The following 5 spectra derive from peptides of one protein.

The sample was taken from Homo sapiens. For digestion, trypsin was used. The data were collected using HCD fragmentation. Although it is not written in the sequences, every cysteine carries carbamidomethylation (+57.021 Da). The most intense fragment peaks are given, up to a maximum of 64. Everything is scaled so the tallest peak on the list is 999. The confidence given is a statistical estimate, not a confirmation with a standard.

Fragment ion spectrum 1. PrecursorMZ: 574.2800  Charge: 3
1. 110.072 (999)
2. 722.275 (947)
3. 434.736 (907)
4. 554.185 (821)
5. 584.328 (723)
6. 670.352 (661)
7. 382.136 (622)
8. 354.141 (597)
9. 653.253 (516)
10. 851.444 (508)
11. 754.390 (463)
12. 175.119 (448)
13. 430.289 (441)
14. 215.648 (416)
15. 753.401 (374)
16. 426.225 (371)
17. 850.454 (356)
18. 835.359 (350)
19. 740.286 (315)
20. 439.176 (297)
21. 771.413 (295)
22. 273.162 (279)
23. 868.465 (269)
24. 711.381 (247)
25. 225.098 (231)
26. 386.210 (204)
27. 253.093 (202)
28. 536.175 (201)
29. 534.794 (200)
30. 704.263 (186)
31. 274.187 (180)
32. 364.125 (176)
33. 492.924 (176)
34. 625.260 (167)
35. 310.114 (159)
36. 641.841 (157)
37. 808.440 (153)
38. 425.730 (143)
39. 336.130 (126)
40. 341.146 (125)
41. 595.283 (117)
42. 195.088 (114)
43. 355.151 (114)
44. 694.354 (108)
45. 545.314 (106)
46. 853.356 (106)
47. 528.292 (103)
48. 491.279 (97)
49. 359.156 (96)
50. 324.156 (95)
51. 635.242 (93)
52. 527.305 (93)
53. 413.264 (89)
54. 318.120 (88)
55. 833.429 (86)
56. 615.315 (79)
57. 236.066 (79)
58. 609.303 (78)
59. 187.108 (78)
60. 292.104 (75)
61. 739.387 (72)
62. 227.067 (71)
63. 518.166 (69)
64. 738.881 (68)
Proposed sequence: [Acetyl]-SDHGDVSLPPEDRVR
Estimated confidence: 0.99
Other candidates: none
Assignments:
175.119 y1
274.187 y2
430.289 y3
215.648 y3^2
545.314 y4
273.162 y4^2
771.413 y6
386.210 y6^2
868.465 y7
434.736 y7^2
491.279 y8^2
534.794 y9^2
584.328 y10^2
641.841 y11^2
670.352 y12^2
738.881 y13^2
492.924 y13^3
382.136 b3
554.185 b5
653.253 b6
740.286 b7
413.264 y3-NH3
527.305 y4-H2O
528.292 y4-NH3
753.401 y6-H2O
754.390 y6-NH3
850.454 y7-H2O
851.444 y7-NH3
425.730 y7-H2O^2
426.225 y7-NH3^2
227.067 b2-H2O
364.125 b3-H2O
536.175 b5-H2O
635.242 b6-H2O
722.275 b7-H2O
835.359 b8-H2O
354.141 a3
625.260 a6
187.108 VS internal
195.088 HG internal
225.098 DH-CO internal
253.093 DH internal
310.114 DHG internal
324.156 PPE internal
359.156 GDVS internal
595.283 PPEDR internal
694.354 PPEDRV internal
110.072 imm(H)
739.387 y13^2 iso1

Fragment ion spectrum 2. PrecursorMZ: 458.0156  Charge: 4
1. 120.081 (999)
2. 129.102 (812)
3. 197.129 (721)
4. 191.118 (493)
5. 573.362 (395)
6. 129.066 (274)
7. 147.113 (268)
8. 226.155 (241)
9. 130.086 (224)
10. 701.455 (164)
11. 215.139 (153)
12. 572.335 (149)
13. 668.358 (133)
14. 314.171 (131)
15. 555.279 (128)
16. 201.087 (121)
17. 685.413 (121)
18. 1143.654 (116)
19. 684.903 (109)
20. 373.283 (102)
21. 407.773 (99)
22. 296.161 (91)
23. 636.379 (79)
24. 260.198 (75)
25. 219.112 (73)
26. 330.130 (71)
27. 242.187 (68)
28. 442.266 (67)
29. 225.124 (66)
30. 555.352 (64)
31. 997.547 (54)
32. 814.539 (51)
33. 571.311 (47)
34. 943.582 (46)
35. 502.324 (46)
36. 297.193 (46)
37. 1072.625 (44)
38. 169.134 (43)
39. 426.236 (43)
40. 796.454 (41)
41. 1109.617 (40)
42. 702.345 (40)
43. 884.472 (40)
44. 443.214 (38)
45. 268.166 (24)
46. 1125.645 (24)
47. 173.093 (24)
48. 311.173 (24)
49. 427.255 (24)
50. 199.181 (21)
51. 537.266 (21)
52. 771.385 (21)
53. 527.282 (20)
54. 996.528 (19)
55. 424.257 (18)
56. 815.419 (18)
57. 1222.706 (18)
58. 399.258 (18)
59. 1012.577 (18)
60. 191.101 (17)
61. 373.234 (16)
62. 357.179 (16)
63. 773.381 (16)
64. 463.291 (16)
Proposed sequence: EIAFPKAEELKAELLK
Estimated confidence: 0.99
Other candidates: none
Assignments:
147.113 y1
260.198 y2
373.283 y3
502.324 y4
573.362 y5
701.455 y6
814.539 y7
407.773 y7^2
943.582 y8
1072.625 y9
1143.654 y10
572.335 y10^2
636.379 y11^2
684.903 y12^2
314.171 b3
129.102 y1-H2O
130.086 y1-NH3
242.187 y2-H2O
555.352 y5-H2O
399.258 y7-NH3^2
463.291 y8-H2O^2
1125.645 y10-H2O
225.124 b2-H2O
296.161 b3-H2O
215.139 a2
173.093 AE-CO internal
191.118 AF-CO internal
201.087 AE internal
219.112 AF internal
226.155 PK internal
297.193 PKA internal
330.130 AEE internal
426.236 PKAE internal
427.255 AELL internal
442.266 ELKA internal
443.214 AEEL internal
555.279 PKAEE internal
668.358 PKAEEL internal
120.081 imm(F)

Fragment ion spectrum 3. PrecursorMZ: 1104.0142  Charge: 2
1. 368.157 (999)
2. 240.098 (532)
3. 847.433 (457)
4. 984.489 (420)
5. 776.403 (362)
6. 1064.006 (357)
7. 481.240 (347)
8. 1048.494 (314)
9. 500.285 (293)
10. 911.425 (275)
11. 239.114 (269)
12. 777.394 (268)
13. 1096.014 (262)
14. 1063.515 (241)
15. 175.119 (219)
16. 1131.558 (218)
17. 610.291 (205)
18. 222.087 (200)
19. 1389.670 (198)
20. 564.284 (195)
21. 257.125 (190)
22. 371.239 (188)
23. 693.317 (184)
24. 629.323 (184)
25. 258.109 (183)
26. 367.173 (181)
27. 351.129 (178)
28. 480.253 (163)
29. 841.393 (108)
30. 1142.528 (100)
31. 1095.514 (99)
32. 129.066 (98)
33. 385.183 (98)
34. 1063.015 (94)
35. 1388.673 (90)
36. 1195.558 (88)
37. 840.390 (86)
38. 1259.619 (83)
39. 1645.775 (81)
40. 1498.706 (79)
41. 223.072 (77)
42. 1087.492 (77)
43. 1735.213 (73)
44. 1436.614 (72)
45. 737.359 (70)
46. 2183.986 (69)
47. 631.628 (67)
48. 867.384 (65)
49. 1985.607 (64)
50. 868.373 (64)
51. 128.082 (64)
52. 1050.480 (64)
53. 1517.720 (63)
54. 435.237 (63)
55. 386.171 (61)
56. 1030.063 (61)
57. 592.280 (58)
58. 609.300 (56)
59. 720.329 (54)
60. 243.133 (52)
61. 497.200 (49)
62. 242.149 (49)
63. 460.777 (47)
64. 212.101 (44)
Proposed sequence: QQQLEQEQFHAFEEM[Oxidation]IR
Estimated confidence: 0.99
Other candidates: none
Assignments:
175.119 y1
435.237 y3
564.284 y4
693.317 y5
840.390 y6
911.425 y7
1048.494 y8
1195.558 y9
257.125 b2
385.183 b3
371.239 y3-CH4SO
500.285 y4-CH4SO
629.323 y5-CH4SO
847.433 y7-CH4SO
984.489 y8-CH4SO
1131.558 y9-CH4SO
1259.619 y10-CH4SO
239.114 b2-H2O
240.098 b2-NH3
367.173 b3-H2O
368.157 b3-NH3
480.253 b4-H2O
481.240 b4-NH3
609.300 b5-H2O
610.291 b5-NH3
737.359 b6-H2O
867.384 b7-NH3
1142.528 b9-NH3
1095.514 parent-NH3^2
242.149 QL internal
243.133 LE internal
258.109 EQ internal

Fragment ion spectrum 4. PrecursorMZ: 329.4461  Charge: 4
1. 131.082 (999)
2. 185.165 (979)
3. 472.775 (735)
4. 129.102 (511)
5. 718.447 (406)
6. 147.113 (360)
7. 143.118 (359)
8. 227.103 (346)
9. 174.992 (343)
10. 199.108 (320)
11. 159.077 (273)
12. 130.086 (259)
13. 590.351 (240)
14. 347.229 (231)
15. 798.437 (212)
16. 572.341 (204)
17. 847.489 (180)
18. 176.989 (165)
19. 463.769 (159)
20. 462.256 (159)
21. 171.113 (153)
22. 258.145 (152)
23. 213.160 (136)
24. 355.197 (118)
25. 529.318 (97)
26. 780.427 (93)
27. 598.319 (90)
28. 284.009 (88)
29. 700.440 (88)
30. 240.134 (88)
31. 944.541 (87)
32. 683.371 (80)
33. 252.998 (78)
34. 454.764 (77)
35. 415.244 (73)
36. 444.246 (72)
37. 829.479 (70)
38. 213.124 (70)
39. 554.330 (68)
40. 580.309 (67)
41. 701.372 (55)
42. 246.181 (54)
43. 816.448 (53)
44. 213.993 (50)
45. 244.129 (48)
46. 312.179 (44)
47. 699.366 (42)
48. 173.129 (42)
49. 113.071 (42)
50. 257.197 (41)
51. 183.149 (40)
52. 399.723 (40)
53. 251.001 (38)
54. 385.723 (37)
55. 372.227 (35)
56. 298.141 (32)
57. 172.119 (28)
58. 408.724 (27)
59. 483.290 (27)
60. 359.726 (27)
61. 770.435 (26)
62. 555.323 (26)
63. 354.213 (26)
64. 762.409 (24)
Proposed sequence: SAVIPEKKDTVK
Estimated confidence: 0.99
Other candidates: none
Assignments:
147.113 y1
246.181 y2
347.229 y3
462.256 y4
590.351 y5
718.447 y6
359.726 y6^2
847.489 y7
944.541 y8
472.775 y8^2
529.318 y9^2
159.077 b2
258.145 b3
129.102 y1-H2O
130.086 y1-NH3
444.246 y4-H2O
572.341 y5-H2O
700.440 y6-H2O
829.479 y7-H2O
415.244 y7-H2O^2
463.769 y8-H2O^2
240.134 b3-H2O
131.082 a2
143.118 AV-CO internal
171.113 AV internal
185.165 VI-CO internal
199.108 PE-CO internal
213.160 VI internal
227.103 PE internal
244.129 KD internal
257.197 KK internal
355.197 PEK internal
372.227 KKD internal
483.290 PEKK internal
598.319 PEKKD internal
699.366 PEKKDT internal

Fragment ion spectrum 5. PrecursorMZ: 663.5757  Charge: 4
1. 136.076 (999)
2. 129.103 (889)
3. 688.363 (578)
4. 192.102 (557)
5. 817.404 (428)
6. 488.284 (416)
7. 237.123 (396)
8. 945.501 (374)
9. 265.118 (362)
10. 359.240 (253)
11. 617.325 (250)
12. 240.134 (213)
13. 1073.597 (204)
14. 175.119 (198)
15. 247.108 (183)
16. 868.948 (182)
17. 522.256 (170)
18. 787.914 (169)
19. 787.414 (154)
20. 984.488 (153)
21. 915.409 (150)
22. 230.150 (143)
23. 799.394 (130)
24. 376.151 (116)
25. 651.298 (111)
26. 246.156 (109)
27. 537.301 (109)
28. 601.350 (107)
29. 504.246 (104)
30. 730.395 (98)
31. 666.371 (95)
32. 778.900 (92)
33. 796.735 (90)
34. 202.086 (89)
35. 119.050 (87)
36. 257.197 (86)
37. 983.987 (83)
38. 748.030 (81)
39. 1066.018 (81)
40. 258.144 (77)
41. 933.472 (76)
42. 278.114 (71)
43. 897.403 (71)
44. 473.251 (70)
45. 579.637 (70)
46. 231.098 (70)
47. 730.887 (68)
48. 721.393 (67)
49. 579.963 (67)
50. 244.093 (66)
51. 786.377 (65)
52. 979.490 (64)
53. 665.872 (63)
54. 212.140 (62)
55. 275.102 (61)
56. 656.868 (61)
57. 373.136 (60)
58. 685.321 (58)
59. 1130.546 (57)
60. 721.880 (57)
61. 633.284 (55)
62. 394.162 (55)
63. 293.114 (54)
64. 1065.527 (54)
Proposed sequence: YTKEYTEYNEEKKKEAEELAR
Estimated confidence: 0.99
Other candidates: none
Assignments:
175.119 y1
246.156 y2
359.240 y3
488.284 y4
617.325 y5
688.363 y6
817.404 y7
945.501 y8
473.251 y8^2
1073.597 y9
537.301 y9^2
601.350 y10^2
665.872 y11^2
730.395 y12^2
787.414 y13^2
868.948 y14^2
579.637 y14^3
933.472 y15^2
983.987 y16^2
1065.527 y17^2
265.118 b2
522.256 b4
685.321 b5
915.409 b7
799.394 y7-H2O
656.868 y11-H2O^2
721.393 y12-H2O^2
721.880 y12-NH3^2
778.900 y13-NH3^2
247.108 b2-H2O
504.246 b4-H2O
897.403 b7-H2O
237.123 a2
212.140 TK-H2O internal
230.150 TK internal
231.098 TE internal
240.134 KE-H2O internal
244.093 NE internal
257.197 KK internal
258.144 KE internal
275.102 EY-H2O internal
278.114 YN internal
293.114 EY internal
373.136 NEE internal
376.151 EYT-H2O internal
394.162 EYT internal
136.076 imm(Y)
666.371 y11^2 iso1
787.914 y13^2 iso1
984.488 y16^2 iso1

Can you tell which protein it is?
STAM-binding protein (STAMBP, O95630).

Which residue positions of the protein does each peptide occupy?
SDHGDVSLPPEDRVR (2-16), SAVIPEKKDTVK (82-93), EIAFPKAEELKAELLK (97-112), YTKEYTEYNEEKKKEAEELAR (114-134), QQQLEQEQFHAFEEMIR (154-170).

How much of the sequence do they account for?
covered=81; length=424 residues; coverage=19%